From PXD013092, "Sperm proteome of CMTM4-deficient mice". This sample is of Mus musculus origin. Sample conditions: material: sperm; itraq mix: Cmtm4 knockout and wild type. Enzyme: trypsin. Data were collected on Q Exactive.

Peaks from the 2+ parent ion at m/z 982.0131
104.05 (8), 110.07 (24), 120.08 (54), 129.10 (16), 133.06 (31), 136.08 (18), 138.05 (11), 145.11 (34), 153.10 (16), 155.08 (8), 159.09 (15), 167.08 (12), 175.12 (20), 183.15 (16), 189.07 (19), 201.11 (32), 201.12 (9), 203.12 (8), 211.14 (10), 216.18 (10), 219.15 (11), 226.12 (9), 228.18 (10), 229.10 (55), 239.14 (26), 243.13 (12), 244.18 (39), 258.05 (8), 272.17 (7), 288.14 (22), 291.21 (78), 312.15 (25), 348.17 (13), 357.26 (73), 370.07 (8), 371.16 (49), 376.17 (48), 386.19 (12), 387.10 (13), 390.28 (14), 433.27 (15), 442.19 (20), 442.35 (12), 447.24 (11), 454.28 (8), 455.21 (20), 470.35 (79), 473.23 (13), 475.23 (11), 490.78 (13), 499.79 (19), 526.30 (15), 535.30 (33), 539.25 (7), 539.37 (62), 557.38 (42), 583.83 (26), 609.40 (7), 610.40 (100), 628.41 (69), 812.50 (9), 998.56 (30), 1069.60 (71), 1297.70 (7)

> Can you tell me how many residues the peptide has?
18 amino acid residues.

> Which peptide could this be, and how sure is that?
(+144.10)-VIISAPSADAPMFVMGVN - high

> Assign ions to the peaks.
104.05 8 imm M
110.07 24 ?
120.08 54 imm F
129.10 16 ?
133.06 31 y1
136.08 18 ?
138.05 11 ?
145.11 34 whole tag
153.10 16 ?
155.08 8 ?
159.09 15 ?
167.08 12 ?
175.12 20 ?
183.15 16 ?
189.07 19 internal-MG
201.11 32 internal-PM-CO
201.12 9 internal-IS
203.12 8 ?
211.14 10 ?
216.18 10 a1
219.15 11 ?
226.12 9 ?
228.18 10 ?
229.10 55 internal-PM
239.14 26 ?
243.13 12 ?
244.18 39 b1
258.05 8 ?
272.17 7 ?
288.14 22 internal-VMG
291.21 78 ?
312.15 25 ?
348.17 13 ?
357.26 73 b2
370.07 8 ?
371.16 49 internal-PSAD
376.17 48 internal-PMF
386.19 12 ?
387.10 13 ?
390.28 14 ?
433.27 15 ?
442.19 20 internal-PSADA
442.35 12 a3
447.24 11 ?
454.28 8 ?
455.21 20 ?
470.35 79 b3
473.23 13 ?
475.23 11 internal-PMFV
490.78 13 ?
499.79 19 ?
526.30 15 ?
535.30 33 ?
539.25 7 internal-PSADAP
539.37 62 b4-H2O
557.38 42 b4
583.83 26 ?
609.40 7 ?
610.40 100 b5-H2O
628.41 69 b5
812.50 9 b7
998.56 30 b9
1069.60 71 b10
1297.70 7 b12